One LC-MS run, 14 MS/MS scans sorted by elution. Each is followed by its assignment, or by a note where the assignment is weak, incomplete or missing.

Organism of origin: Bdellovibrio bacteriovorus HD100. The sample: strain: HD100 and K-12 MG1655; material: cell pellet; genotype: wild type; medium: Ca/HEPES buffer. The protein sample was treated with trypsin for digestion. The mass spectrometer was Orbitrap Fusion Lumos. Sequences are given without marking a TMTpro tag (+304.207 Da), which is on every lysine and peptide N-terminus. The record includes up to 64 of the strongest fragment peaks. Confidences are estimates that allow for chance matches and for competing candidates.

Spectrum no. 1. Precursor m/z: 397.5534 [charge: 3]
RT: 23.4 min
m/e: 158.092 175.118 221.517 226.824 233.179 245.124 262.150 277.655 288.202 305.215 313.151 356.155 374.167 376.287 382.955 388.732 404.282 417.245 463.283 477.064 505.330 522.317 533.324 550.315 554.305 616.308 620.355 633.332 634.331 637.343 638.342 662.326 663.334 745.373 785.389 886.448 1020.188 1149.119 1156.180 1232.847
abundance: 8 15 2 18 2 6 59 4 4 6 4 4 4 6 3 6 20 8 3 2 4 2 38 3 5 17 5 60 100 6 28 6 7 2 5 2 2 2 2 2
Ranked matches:
#1 TGSSHELR, probability 90%
Molecular formula: C43[13C]7H84N14[15N]2O17
Calculated mass: 1189.6376 Da
Share of listed intensity explained: 15%
Peak identities:
175.118  y(1)+
288.202  y(2)+
417.245  y(3)+
554.305  y(4)+
277.655  y(4)++
785.389  y(7)+
463.283  b(2)+
550.315  b(3)+
637.343  b(4)+
158.092  y(1)-NH3+
522.317  a(3)+
305.215  cleaved tag

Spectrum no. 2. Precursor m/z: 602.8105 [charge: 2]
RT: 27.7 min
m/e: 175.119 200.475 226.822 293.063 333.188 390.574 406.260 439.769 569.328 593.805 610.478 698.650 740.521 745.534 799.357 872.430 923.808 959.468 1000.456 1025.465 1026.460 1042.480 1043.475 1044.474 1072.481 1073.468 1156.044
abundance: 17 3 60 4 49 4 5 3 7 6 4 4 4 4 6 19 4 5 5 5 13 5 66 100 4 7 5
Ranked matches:
#1 TYTSDSAR, probability 98%
Molecular formula: C44[13C]7H82N12[15N]2O19
Calculated mass: 1203.6056 Da
Share of listed intensity explained: 27%
Peak identities:
175.119  y(1)+
333.188  y(3)+
799.357  y(7)+
406.260  b(1)+
569.328  b(2)+
872.430  b(5)+
959.468  b(6)+
593.805  p-H2O++

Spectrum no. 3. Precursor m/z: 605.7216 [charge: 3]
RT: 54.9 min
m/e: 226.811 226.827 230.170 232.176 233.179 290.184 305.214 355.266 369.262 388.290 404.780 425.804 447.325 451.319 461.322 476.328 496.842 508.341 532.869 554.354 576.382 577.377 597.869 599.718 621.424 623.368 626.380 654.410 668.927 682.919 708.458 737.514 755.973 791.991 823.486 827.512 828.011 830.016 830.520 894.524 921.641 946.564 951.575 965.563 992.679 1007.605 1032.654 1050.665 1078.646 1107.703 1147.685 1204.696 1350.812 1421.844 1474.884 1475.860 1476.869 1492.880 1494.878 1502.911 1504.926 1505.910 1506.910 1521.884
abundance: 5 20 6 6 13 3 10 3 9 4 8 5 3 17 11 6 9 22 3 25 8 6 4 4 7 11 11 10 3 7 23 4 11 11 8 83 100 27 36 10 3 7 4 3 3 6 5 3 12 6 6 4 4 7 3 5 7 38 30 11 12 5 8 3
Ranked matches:
#1 KALADSGLK, probability 99%
Molecular formula: C63[13C]21H146N14[15N]6O22
Calculated mass: 1814.1447 Da
Share of listed intensity explained: 26%
Peak identities:
451.319  y(1)+
621.424  y(3)+
708.458  y(4)+
823.486  y(5)+
894.524  y(6)+
1007.605  y(7)+
1078.646  y(8)+
737.514  b(1)+
369.262  b(1)++
404.780  b(2)++
921.641  b(3)+
461.322  b(3)++
992.679  b(4)+
496.842  b(4)++
1107.703  b(5)+
554.354  b(5)++
597.869  b(6)++
626.380  b(7)++
682.919  b(8)++
599.718  p-H2O+++
305.214  cleaved tag

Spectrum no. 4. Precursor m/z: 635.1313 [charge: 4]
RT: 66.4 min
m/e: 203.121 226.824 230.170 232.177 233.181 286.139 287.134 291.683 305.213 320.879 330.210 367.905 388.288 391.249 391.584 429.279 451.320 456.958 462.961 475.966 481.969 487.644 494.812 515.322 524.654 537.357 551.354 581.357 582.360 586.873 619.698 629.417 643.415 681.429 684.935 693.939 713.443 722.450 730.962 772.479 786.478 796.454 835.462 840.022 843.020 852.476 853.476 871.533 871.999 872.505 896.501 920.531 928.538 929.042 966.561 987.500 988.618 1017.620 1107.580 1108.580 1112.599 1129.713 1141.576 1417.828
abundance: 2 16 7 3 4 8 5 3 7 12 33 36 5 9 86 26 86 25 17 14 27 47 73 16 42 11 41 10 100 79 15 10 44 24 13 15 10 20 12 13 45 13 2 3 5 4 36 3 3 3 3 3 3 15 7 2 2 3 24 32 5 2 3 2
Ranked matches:
#1 GKGHLALTGQLGDVMK, probability 99%
Molecular formula: C94[13C]21H196N24[15N]6O30S
Calculated mass: 2536.4981 Da
Share of listed intensity explained: 76%
Peak identities:
451.320  y(1)+
582.360  y(2)+
291.683  y(2)++
681.429  y(3)+
796.454  y(4)+
853.476  y(5)+
966.561  y(6)+
988.618  b(4)+
494.812  b(4)++
330.210  b(4)+++
551.354  b(5)++
367.905  b(5)+++
586.873  b(6)++
391.584  b(6)+++
643.415  b(7)++
429.279  b(7)+++
693.939  b(8)++
462.961  b(8)+++
722.450  b(9)++
481.969  b(9)+++
786.478  b(10)++
524.654  b(10)+++
843.020  b(11)++
871.533  b(12)++
581.357  b(12)+++
929.042  b(13)++
619.698  b(13)+++
835.462  y(5)-H2O+
684.935  b(8)-H2O++
713.443  b(9)-H2O++
920.531  b(13)-NH3++
286.139  int. LGD
287.134  int. TGQ
305.213  cleaved tag

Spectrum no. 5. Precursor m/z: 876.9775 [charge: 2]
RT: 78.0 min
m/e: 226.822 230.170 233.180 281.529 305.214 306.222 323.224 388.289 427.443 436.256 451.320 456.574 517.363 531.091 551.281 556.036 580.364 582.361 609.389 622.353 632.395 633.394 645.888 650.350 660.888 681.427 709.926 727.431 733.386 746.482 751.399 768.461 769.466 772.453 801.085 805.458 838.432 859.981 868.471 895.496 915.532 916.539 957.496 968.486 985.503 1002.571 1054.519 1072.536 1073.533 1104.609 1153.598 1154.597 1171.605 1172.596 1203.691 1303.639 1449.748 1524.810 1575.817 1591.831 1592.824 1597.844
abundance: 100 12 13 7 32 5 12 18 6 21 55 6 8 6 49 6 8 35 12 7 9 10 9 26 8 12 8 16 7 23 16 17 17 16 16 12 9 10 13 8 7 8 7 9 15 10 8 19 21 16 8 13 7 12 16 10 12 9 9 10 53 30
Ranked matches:
#1 MDVTSFSVMK, probability 99%
Molecular formula: C65[13C]14H131N13[15N]4O22S2
Calculated mass: 1751.9447 Da
Share of listed intensity explained: 42%
Peak identities:
451.320  y(1)+
582.361  y(2)+
681.427  y(3)+
768.461  y(4)+
915.532  y(5)+
1002.571  y(6)+
436.256  b(1)+
551.281  b(2)+
650.350  b(3)+
751.399  b(4)+
838.432  b(5)+
985.503  b(6)+
1072.536  b(7)+
1171.605  b(8)+
733.386  b(4)-H2O+
1054.519  b(7)-H2O+
1153.598  b(8)-H2O+
622.353  a(3)+
868.471  p-NH3++
305.214  cleaved tag
769.466  y(4)+ iso1
1073.533  b(7)+ iso1

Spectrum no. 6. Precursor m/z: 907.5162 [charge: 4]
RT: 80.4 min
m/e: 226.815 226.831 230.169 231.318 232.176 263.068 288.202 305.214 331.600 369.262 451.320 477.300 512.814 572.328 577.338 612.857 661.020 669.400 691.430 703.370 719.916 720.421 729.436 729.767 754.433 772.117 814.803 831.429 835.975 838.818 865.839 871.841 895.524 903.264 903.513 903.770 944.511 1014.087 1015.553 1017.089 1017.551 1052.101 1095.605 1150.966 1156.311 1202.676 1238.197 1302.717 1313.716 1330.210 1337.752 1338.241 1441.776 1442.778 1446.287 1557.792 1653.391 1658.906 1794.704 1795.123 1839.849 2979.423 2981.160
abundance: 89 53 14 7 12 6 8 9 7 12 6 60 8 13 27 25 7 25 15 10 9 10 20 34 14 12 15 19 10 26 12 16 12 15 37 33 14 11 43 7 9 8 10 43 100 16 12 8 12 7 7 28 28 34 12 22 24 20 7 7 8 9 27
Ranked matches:
#1 KTDAEALTSLKDQQAVAIQMHFLR, probability 99%
Molecular formula: C142[13C]21H271N37[15N]6O46S
Calculated mass: 3626.0436 Da
Share of listed intensity explained: 44%
Peak identities:
288.202  y(2)+
572.328  y(4)+
703.370  y(5)+
831.429  y(6)+
944.511  y(7)+
1015.553  y(8)+
1313.716  y(11)+
1441.776  y(12)+
369.262  b(1)++
477.300  b(3)++
512.814  b(4)++
577.338  b(5)++
612.857  b(6)++
669.400  b(7)++
719.916  b(8)++
729.436  b(12)+++
772.117  b(13)+++
814.803  b(14)+++
754.433  b(9)-H2O++
903.264  p-NH3++++
305.214  cleaved tag
720.421  b(8)++ iso1
729.767  b(12)+++ iso1
903.513  p-NH3++++ iso1
903.770  p-NH3++++ iso2
1442.778  y(12)+ iso1

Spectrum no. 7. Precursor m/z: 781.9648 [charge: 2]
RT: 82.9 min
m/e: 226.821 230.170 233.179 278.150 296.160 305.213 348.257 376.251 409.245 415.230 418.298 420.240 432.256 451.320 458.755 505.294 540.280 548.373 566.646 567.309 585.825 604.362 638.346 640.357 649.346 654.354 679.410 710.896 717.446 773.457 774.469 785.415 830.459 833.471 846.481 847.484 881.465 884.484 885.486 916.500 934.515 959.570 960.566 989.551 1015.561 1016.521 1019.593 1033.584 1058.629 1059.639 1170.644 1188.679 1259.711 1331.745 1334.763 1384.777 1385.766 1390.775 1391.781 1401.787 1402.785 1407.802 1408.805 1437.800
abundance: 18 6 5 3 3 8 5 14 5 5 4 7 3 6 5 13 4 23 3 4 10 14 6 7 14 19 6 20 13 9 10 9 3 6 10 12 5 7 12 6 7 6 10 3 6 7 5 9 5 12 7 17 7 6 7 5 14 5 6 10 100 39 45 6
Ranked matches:
#1 AEVIGPFLTGVR, probability 99%
Molecular formula: C66[13C]7H120N16[15N]2O19
Calculated mass: 1561.9153 Da
Share of listed intensity explained: 19%
Peak identities:
432.256  y(4)+
846.481  y(8)+
959.570  y(9)+
1058.629  y(10)+
376.251  b(1)+
505.294  b(2)+
604.362  b(3)+
717.446  b(4)+
774.469  b(5)+
415.230  y(4)-NH3+
1170.644  y(11)-NH3+
585.825  y(11)-NH3++
348.257  a(1)+
773.457  p-NH3++
305.213  cleaved tag
Further peaks fit a co-eluting peptide: DFAFVMPK (2+, m/z 781.95): y(1)+ 451.320, y(2)+ 548.373, b(2)+ 567.309, b(3)+ 638.346, y(3)+ 679.410, b(4)+ 785.415, b(5)+ 884.484

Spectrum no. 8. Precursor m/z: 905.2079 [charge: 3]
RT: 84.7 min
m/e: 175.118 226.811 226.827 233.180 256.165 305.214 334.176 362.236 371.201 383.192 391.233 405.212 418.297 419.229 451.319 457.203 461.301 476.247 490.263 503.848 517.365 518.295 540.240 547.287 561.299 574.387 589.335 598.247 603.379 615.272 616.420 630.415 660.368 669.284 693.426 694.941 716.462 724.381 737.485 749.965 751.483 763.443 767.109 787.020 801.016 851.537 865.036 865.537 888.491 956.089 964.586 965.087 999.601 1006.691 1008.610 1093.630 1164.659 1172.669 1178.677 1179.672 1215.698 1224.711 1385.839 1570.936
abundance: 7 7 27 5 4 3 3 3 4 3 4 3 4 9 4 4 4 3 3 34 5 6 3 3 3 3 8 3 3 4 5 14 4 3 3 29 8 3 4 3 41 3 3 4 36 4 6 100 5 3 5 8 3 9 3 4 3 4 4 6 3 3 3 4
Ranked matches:
#1 NIALIEAADLPFGSNKK, probability 90%
Molecular formula: C105[13C]21H208N24[15N]6O34
Calculated mass: 2712.5996 Da
Share of listed intensity explained: 6%
Peak identities:
451.319  y(1)+
1385.839  y(7)+
693.426  y(7)++
749.965  y(8)++
603.379  b(3)+
716.462  b(4)+
1215.698  b(9)+
305.214  cleaved tag

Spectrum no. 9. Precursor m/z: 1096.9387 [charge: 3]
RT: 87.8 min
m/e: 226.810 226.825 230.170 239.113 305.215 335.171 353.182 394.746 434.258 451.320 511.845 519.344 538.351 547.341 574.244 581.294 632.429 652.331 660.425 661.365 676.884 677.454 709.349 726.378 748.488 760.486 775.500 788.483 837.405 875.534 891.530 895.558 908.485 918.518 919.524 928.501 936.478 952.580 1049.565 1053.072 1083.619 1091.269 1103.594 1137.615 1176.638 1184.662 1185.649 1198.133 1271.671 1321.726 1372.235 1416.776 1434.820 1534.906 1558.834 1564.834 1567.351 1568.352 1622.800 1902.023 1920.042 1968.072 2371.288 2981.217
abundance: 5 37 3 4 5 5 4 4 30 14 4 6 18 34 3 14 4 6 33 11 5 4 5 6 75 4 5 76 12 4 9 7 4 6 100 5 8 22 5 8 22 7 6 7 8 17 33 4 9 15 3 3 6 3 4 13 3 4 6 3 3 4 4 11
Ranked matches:
#1 EIIQMPPGTVEAGQVIHTMGFPLSK, probability 99%
Molecular formula: C136[13C]14H244N32[15N]4O41S2
Calculated mass: 3287.7907 Da
Share of listed intensity explained: 74%
Peak identities:
451.320  y(1)+
538.351  y(2)+
748.488  y(4)+
895.558  y(5)+
952.580  y(6)+
1083.619  y(7)+
1184.662  y(8)+
1321.726  y(9)+
661.365  y(9)++
1434.820  y(10)+
1185.649  y(20)++
434.258  b(1)+
547.341  b(2)+
660.425  b(3)+
788.483  b(4)+
919.524  b(5)+
1968.072  b(16)+
1053.072  b(17)++
1103.594  b(18)++
1902.023  y(15)-NH3+
1176.638  y(20)-H2O++
519.344  a(2)+
632.429  a(3)+
760.486  a(4)+
891.530  a(5)+
1091.269  p-NH3+++
239.113  int. HT
353.182  int. PPGT
581.294  int. PPGTVE
305.215  cleaved tag

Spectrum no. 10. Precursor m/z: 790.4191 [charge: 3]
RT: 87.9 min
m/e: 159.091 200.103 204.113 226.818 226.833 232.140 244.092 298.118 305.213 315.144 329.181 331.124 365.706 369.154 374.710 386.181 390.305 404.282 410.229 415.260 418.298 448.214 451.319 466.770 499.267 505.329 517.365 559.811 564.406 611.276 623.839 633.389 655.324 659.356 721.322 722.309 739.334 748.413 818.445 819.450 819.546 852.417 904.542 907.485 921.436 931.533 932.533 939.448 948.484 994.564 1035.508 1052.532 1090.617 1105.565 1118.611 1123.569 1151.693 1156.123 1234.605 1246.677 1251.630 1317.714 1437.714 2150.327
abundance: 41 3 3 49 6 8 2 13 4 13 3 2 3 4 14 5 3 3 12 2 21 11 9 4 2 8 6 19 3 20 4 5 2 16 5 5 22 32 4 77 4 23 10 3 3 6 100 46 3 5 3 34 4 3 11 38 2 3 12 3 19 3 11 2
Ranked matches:
#1 LSQDALWQALSLQYSEGR, probability 99%
Molecular formula: C99[13C]7H166N26[15N]2O33
Calculated mass: 2368.2348 Da
Share of listed intensity explained: 75%
Peak identities:
232.140  y(2)+
448.214  y(4)+
611.276  y(5)+
739.334  y(6)+
852.417  y(7)+
939.448  y(8)+
1052.532  y(9)+
1123.569  y(10)+
1251.630  y(11)+
1437.714  y(12)+
418.298  b(1)+
505.329  b(2)+
633.389  b(3)+
748.413  b(4)+
819.450  b(5)+
932.533  b(6)+
1118.611  b(7)+
1246.677  b(8)+
1317.714  b(9)+
721.322  y(6)-H2O+
722.309  y(6)-NH3+
921.436  y(8)-H2O+
1035.508  y(9)-NH3+
1105.565  y(10)-H2O+
1234.605  y(11)-NH3+
390.305  a(1)+
904.542  a(6)+
1090.617  a(7)+
200.103  int. QA
244.092  int. QD
315.144  int. WQ
329.181  int. SLQ
331.124  int. SQD
386.181  int. WQA
499.267  int. ALWQ
159.091  immonium W
305.213  cleaved tag

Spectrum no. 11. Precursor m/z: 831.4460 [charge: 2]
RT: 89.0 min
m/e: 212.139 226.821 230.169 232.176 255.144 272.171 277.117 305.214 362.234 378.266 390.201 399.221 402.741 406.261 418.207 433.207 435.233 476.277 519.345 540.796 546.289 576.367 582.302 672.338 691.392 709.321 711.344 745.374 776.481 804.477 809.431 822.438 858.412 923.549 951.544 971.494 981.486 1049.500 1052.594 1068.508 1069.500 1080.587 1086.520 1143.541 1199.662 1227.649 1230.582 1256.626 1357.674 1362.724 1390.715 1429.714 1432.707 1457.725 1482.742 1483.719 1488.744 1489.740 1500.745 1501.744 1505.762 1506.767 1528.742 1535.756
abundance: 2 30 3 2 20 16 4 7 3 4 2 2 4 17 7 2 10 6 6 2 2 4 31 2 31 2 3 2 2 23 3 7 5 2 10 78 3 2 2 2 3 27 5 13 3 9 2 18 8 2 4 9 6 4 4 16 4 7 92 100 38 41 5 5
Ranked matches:
#1 TLGDLFEFYPR, probability 65%
#2 TIGDLFEFYPR, probability 35%
These differ only by I and L, which have the same mass.
Peak identities for the leading candidate:
272.171  y(2)+
435.233  y(3)+
582.302  y(4)+
711.344  y(5)+
858.412  y(6)+
971.494  y(7)+
1086.520  y(8)+
1143.541  y(9)+
1256.626  y(10)+
406.261  b(1)+
519.345  b(2)+
576.367  b(3)+
691.392  b(4)+
804.477  b(5)+
951.544  b(6)+
1080.587  b(7)+
1227.649  b(8)+
1390.715  b(9)+
255.144  y(2)-NH3+
418.207  y(3)-NH3+
1068.508  y(8)-H2O+
1069.500  y(8)-NH3+
378.266  a(1)+
776.481  a(5)+
923.549  a(6)+
1052.594  a(7)+
1199.662  a(8)+
1362.724  a(9)+
822.438  p-H2O++
277.117  int. FE
390.201  int. LFE
399.221  int. LGDL
433.207  int. GDLF
305.214  cleaved tag

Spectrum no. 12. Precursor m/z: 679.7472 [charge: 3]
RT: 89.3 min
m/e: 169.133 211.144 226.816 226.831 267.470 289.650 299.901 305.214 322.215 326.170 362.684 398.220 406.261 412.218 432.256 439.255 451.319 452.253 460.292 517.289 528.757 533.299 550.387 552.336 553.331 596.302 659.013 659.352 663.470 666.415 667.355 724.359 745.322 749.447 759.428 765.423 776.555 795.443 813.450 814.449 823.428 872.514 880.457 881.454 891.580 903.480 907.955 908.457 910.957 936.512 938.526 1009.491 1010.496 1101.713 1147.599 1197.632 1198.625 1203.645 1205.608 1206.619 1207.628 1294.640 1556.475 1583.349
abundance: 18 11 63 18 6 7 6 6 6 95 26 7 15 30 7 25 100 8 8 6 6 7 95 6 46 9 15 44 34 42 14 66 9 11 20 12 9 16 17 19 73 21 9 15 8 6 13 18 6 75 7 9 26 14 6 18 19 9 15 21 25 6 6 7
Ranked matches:
#1 M[Oxidation]SGQVLPLDLLVK, probability 99%
Molecular formula: C80[13C]14H163N17[15N]4O25S
Calculated mass: 2036.2201 Da
Share of listed intensity explained: 47%
Peak identities:
451.319  y(1)+
550.387  y(2)+
663.470  y(3)+
776.555  y(4)+
891.580  y(5)+
1101.713  y(7)+
452.253  b(1)+
596.302  b(3)+
724.359  b(4)+
823.428  b(5)+
936.512  b(6)+
759.428  b(5)-CH4SO+
872.514  b(6)-CH4SO+
326.170  int. PLD
439.255  int. LPLD
552.336  int. PLDLL
305.214  cleaved tag

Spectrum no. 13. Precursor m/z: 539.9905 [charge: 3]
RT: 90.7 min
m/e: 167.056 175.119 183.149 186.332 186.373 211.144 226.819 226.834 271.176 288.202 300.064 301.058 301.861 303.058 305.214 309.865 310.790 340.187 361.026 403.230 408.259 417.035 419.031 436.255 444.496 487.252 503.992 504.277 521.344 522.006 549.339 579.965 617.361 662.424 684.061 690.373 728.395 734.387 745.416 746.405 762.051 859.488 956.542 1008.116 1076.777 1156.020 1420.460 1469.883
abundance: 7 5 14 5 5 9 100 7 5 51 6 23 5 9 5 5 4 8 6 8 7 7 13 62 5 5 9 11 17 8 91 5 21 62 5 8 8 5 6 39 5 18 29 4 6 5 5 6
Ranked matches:
#1 MILPLEITDLR, probability 99%
Molecular formula: C67[13C]7H129N15[15N]2O20S
Calculated mass: 1616.9496 Da
Share of listed intensity explained: 63%
Peak identities:
175.119  y(1)+
288.202  y(2)+
403.230  y(3)+
504.277  y(4)+
617.361  y(5)+
746.405  y(6)+
859.488  y(7)+
956.542  y(8)+
436.255  b(1)+
549.339  b(2)+
662.424  b(3)+
271.176  y(2)-NH3+
487.252  y(4)-NH3+
728.395  y(6)-H2O+
408.259  a(1)+
521.344  a(2)+
183.149  int. LP-CO
211.144  int. LP
340.187  int. PLE
305.214  cleaved tag

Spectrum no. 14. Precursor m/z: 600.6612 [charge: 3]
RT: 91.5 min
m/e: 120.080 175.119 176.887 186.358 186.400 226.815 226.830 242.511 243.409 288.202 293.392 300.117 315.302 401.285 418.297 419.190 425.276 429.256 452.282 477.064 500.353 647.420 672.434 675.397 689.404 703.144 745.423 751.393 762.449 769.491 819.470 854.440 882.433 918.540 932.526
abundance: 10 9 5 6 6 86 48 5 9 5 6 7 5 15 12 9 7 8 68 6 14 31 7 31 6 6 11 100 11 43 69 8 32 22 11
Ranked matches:
#1 FPSDMVGDFVLLR, probability 99%
Molecular formula: C77[13C]7H131N17[15N]2O22S
Calculated mass: 1798.9612 Da
Share of listed intensity explained: 58%
Peak identities:
175.119  y(1)+
288.202  y(2)+
401.285  y(3)+
500.353  y(4)+
647.420  y(5)+
762.449  y(6)+
819.470  y(7)+
918.540  y(8)+
452.282  b(1)+
751.393  b(4)+
882.433  b(5)+
745.423  y(6)-NH3+
854.440  a(5)+
300.117  int. PSD
419.190  int. VGDF
120.080  immonium F